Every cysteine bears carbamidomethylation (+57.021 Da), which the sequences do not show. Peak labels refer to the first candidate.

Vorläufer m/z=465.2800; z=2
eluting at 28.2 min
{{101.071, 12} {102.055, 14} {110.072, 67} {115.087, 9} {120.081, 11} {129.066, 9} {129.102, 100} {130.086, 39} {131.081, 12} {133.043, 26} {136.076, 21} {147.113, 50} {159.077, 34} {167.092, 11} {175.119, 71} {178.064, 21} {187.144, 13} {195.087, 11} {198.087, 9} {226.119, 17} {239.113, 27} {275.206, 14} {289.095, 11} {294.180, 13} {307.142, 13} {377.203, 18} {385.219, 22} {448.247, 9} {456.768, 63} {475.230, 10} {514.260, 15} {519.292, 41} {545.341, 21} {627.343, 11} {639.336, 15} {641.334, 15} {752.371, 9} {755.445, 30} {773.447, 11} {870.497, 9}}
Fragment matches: 102.055 Imm-E, 175.119 y_1, 385.219 b_3, 456.768 precursor-NH3²⁺, 514.260 b_4, 545.341 y_4, 627.343 b_5, 755.445 b_6, 773.447 y_6
Plausible peptides:
* RLDELKR [0.98]
Modifications: none
Formula: C39H72N14O12
Theoretical neutral mass: 928.5454 Da
Intensity explained: 28%
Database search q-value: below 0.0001
Neutral mass: 928.545 Da
Order not fixed by the main ion series: L2-D3

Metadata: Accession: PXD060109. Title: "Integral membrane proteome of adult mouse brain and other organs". Derived from Mus musculus. Sample conditions: genotype: wild type; material: bladder; extract: integral membrane fraction (carbonate-extracted); time: adult. Digestion was done with trypsin.